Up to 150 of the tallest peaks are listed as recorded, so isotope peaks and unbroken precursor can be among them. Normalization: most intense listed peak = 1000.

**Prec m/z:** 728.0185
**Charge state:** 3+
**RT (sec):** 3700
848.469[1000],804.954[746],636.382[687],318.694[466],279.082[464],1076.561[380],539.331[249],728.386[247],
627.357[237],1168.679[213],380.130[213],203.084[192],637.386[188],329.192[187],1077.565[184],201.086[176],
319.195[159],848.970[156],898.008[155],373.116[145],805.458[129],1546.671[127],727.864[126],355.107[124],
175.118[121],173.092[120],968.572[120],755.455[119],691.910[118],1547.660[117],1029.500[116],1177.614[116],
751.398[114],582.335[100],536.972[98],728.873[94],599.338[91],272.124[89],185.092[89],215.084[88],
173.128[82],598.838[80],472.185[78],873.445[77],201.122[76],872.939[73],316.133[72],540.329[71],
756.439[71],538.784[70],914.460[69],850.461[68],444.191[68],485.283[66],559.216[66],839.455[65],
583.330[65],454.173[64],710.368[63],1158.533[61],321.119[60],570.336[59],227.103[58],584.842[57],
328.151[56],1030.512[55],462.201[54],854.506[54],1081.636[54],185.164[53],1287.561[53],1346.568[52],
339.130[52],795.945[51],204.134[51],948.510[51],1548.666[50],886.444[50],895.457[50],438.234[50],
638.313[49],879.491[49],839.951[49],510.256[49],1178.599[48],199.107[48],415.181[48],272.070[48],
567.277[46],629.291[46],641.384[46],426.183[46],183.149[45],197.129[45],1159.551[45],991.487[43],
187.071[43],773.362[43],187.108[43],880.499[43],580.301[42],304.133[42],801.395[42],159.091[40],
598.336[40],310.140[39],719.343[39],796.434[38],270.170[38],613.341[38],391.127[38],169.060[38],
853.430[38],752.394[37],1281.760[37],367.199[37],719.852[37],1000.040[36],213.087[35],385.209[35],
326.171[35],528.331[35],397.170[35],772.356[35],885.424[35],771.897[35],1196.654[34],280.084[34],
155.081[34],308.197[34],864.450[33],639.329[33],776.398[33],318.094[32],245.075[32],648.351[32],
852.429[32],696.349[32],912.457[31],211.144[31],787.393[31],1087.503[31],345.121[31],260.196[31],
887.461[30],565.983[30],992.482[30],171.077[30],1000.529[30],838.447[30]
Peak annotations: y1 +R = 175.118; y3 +PG = 329.192; y5 +PL = 539.331; y5++ = 270.170; y6 +P = 636.382; y6++ = 318.694; y7 +D = 751.398; y8 +S = 838.447; y9 +G = 895.457; y18++ = 991.487; b2 +AE = 201.086; b3 +A = 272.124; b4 +L = 385.209; b7 +MRE = 801.395; b8 +L = 914.460; b9 +D = 1029.500; b10 +E = 1158.533; b11 +E = 1287.561; b14 +GSD = 1546.671; b4-H2O = 367.199; a2 = 173.092; int PPL = 308.197; int DPP = 310.140; int SDPP = 397.170; y6++ isotope = 319.195; y5 isotope = 540.329; y6 isotope = 637.386; b9 isotope = 1030.512
Ranked matches:
- AEALMRELDEEGSDPPLPGR: confident
Modified residues: none | Error: -1.6 ppm | Explained intensity: 25% | Cleavages seen: 14 of 19 | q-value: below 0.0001 | Protein's organism: Homo sapiens | Observed mass: 2181.034 Da | Order not shown by the fragments: A1-E2, M5-E7, P16-L17, P18-G19
Probable second peptide in the scan: M(ox)MTPEVLAEAYGK, 2+, precursor 728.34. Ions: y2 = 204.134; b2 = 279.082; b3 = 380.130; y4 = 438.234; y5 = 567.277; y6 = 638.313; y8 = 850.461; y10 = 1076.561; y11 = 1177.614

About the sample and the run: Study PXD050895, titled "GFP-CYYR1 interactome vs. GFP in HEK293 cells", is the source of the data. The sample was taken from Homo sapiens. Conditions of this sample: strain: HEK293; material: cell lysate; extract: GFP-Trap affinity pull-down. Digestion was done with trypsin. Setup: Q Exactive HF-X, HCD.